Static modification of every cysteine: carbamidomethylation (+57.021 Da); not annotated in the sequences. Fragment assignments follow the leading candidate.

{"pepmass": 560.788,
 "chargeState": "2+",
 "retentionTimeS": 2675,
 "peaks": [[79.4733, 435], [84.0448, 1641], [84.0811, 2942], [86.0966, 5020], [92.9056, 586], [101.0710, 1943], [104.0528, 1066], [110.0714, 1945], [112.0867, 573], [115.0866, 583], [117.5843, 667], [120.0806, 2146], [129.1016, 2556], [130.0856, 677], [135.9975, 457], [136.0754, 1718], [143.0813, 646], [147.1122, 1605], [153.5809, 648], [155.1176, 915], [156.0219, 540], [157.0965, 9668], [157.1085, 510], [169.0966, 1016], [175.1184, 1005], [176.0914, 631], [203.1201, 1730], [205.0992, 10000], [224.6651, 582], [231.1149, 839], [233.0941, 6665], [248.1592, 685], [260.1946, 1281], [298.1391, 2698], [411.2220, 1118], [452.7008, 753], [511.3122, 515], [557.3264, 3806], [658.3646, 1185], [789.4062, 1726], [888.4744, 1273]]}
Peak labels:
| m/z | ion |
|---|---|
| 147.1122 | y1 |
| 260.1946 | y2 |
| 557.3264 | y5 |
| 658.3646 | y6 |
| 789.4062 | y7 |
| 888.4744 | y8 |
| 233.0941 | b2 |
| 129.1016 | y1-H2O |
| 130.0856 | y1-NH3 |
| 205.0992 | a2 |
| 169.0966 | int PA |
| 203.1201 | int MV-CO |
| 231.1149 | int MV |
| 298.1391 | int PAE |
| 411.2220 | int PAEL |
| 84.0448 | E-H2O immonium |
| 84.0811 | K-NH3 immonium |
| 86.0966 | L/I immonium |
| 104.0528 | M immonium |
Top hit: TMVMTPAELK, 99%
Modifications: none; Elemental formula: C48H85N11O15S2; Intensity explained: 63%; Backbone bonds with an ion: 6 of 9; From protein: Cytochrome ubiquinol oxidase subunit I (NITMOv2_3643, A0A0K2GGF2); Precursor neutral mass: 1119.561 Da; Peptide ends: one end was not made by the enzyme; Residues the ladder does not order: T1-M2, P6-E8

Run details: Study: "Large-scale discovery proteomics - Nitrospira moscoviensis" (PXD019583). Species: Nitrospira moscoviensis. Recorded for this sample: run type: fraction series; strain: M-1; genome: NZ_CP011801.1; material: cells; medium: NOB mineral salts medium with nitrite; setting: membrane bioreactor, steady state; extract: soluble protein fraction, high pH reversed-phase fractionated; fraction: high pH fraction 8. The peptides come from proteins digested with trypsin. The peptides were measured on Q Exactive.